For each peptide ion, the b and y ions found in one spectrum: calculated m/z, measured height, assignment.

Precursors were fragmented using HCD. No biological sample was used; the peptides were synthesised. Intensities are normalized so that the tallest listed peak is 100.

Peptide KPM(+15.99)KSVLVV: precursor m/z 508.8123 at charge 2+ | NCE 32
[899.5383, 27%] (b8)
[888.5223, 10%] (y8)
[800.4698, 100%] (b7)
[687.3858, 62%] (b6)
[588.3174, 9%] (b5)
[501.2854, 15%] (b4)
[450.2728, 66%] (b8^2+)
[444.7648, 9%] (y8^2+)
[400.7386, 59%] (b7^2+)
[373.1904, 21%] (b3)
[344.1965, 12%] (b6^2+)
[226.1550, 11%] (b2)
[217.1547, 82%] (y2)
[118.0863, 32%] (y1)

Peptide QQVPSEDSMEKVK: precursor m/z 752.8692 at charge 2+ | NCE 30
[1248.6140, 15%] (y11)
[1149.5457, 100%] (y10)
[1052.4928, 8%] (y9)
[965.4608, 4%] (y8)
[836.4182, 4%] (y7)
[721.3913, 8%] (y6)
[624.8107, 6%] (y11^2+)
[575.2764, 50%] (y10^2+)
[503.3188, 1%] (y4)
[374.2762, 4%] (y3)
[356.1928, 22%] (b3)
[257.1244, 27%] (b2)
[246.1812, 5%] (y2)
[147.1128, 4%] (y1)

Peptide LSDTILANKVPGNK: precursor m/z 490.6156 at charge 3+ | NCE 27
[940.5574, 8%] (y9)
[827.4734, 13%] (y8)
[756.4363, 6%] (y7)
[678.8777, 100%] (y13^2+)
[642.3933, 2%] (y6)
[635.3617, 62%] (y12^2+)
[577.8482, 15%] (y11^2+)
[530.2820, 5%] (b5)
[527.3244, 9%] (y10^2+)
[514.2984, 8%] (y5)
[470.7823, 10%] (y9^2+)
[417.1980, 6%] (b4)
[415.2299, 45%] (y4)
[414.2403, 3%] (y8^2+)
[378.7218, 2%] (y7^2+)
[318.1772, 2%] (y3)
[316.1503, 2%] (b3)
[261.1557, 2%] (y2)
[201.1234, 20%] (b2)
[147.1128, 5%] (y1)
[131.0815, 1%] (y2^2+)

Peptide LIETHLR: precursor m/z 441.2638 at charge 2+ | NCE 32
[768.4363, 22%] (y6)
[655.3522, 100%] (y5)
[526.3096, 18%] (y4)
[425.2619, 10%] (y3)
[288.2030, 18%] (y2)
[227.1754, 41%] (b2)
[175.1190, 49%] (y1)

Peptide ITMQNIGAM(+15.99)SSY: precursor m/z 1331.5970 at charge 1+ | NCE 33
[744.3232, 16%] (y7)
[701.3651, 30%] (b6)
[588.2810, 100%] (b5)
[503.1806, 8%] (y4)
[474.2381, 25%] (b4)
[356.1452, 14%] (y3)
[269.1132, 7%] (y2)
[215.1390, 28%] (b2)

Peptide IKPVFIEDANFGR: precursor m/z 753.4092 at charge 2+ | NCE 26
[1264.6321, 97%] (y11)
[1167.5793, 8%] (y10)
[1068.5109, 37%] (y9)
[921.4424, 17%] (y8)
[808.3584, 17%] (y7)
[696.8671, 19%] (y12^2+)
[679.3158, 8%] (y6)
[632.8196, 100%] (y11^2+)
[585.3759, 2%] (b5)
[564.2889, 8%] (y5)
[493.2518, 3%] (y4)
[242.1863, 18%] (b2)

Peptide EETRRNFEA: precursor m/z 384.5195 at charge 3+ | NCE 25
[531.7518, 100%] (b8^2+)
[511.7543, 74%] (y8^2+)
[467.2305, 48%] (b7^2+)
[447.2330, 58%] (y7^2+)
[393.6963, 20%] (b6^2+)

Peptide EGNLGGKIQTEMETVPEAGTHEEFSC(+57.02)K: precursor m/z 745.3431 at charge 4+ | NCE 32
[1391.5896, 24%] (y12)
[1165.4943, 7%] (y10)
[1127.5691, 3%] (b11)
[1094.4572, 6%] (y9)
[936.3880, 6%] (y7)
[897.4789, 4%] (b9)
[893.4194, 2%] (y24^3+)
[860.8778, 4%] (y15^2+)
[855.7247, 8%] (y23^3+)
[799.3291, 5%] (y6)
[796.3565, 4%] (y14^2+)
[769.4203, 2%] (b8)
[727.3478, 8%] (b21^3+)
[696.2985, 100%] (y12^2+)
[670.2865, 4%] (y5)
[656.3362, 3%] (b7)
[647.7720, 7%] (y11^2+)
[583.2507, 13%] (y10^2+)
[564.2882, 3%] (b11^2+)
[547.7322, 1%] (y9^2+)
[541.2439, 5%] (y4)
[519.2215, 2%] (y8^2+)
[468.6976, 2%] (y7^2+)
[464.5347, 8%] (y12^3+)
[414.1983, 5%] (b4)
[394.1755, 5%] (y3)
[307.1435, 5%] (y2)
[301.1143, 19%] (b3)
[187.0713, 5%] (b2)
[147.1128, 6%] (y1)

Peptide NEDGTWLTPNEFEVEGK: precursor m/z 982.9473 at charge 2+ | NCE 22
[1761.7603, 3%] (b15)
[1721.8018, 3%] (y15)
[1632.7177, 5%] (b14)
[1606.7748, 4%] (y14)
[1549.7533, 6%] (y13)
[1533.6492, 3%] (b13)
[1448.7056, 26%] (y12)
[1404.6067, 2%] (b12)
[1262.6263, 42%] (y11)
[1149.5422, 94%] (y10)
[1048.4945, 100%] (y9)
[951.4418, 3%] (y8)
[925.9258, 4%] (y16^2+)
[917.4000, 24%] (b8)
[861.4045, 12%] (y15^2+)
[816.3522, 22%] (b7)
[724.8564, 4%] (y12^2+)
[708.3563, 5%] (y6)
[703.2682, 13%] (b6)
[561.2878, 4%] (y5)
[517.1889, 15%] (b5)
[432.2453, 6%] (y4)
[416.1412, 5%] (b4)
[359.1198, 2%] (b3)
[333.1768, 10%] (y3)
[244.0928, 8%] (b2)
[204.1343, 9%] (y2)

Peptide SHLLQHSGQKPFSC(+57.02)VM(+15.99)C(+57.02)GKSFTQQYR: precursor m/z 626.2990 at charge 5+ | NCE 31
[1006.4448, 23%] (y16^2+)
[957.9184, 8%] (y15^2+)
[929.4476, 38%] (y7)
[884.3842, 18%] (y14^2+)
[850.3876, 13%] (y21^3+)
[842.4155, 22%] (y6)
[840.8682, 12%] (y13^2+)
[804.7013, 35%] (y20^3+)
[804.3910, 8%] (b14^2+)
[775.6906, 9%] (y19^3+)
[760.8528, 22%] (y12^2+)
[711.3187, 33%] (y11^2+)
[695.3471, 25%] (y5)
[671.9746, 8%] (b17^3+)
[671.2990, 14%] (y16^3+)
[637.8010, 20%] (y10^2+)
[594.2994, 28%] (y4)
[579.3250, 31%] (b5)
[569.6192, 9%] (b15^3+)
[558.7991, 11%] (b10^2+)
[557.7856, 9%] (y9^2+)
[536.5964, 9%] (b14^3+)
[529.2749, 9%] (y8^2+)
[494.7516, 6%] (b9^2+)
[466.2408, 23%] (y3)
[454.2422, 10%] (b12^3+)
[451.2664, 15%] (b4)
[402.2116, 20%] (b7^2+)
[358.6956, 26%] (b6^2+)
[338.1823, 43%] (y2)
[225.0982, 100%] (b2)
[175.1190, 13%] (y1)

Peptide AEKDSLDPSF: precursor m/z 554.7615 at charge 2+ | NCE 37
[943.4367, 7%] (b9)
[908.4360, 6%] (y8)
[759.3519, 85%] (b7)
[644.3250, 23%] (b6)
[531.2409, 20%] (b5)
[465.1980, 6%] (y4)
[444.2089, 33%] (b4)
[380.1796, 6%] (b7^2+)
[350.1711, 67%] (y3)
[329.1819, 6%] (b3)
[253.1183, 51%] (y2)
[201.0870, 18%] (b2)
[166.0863, 100%] (y1)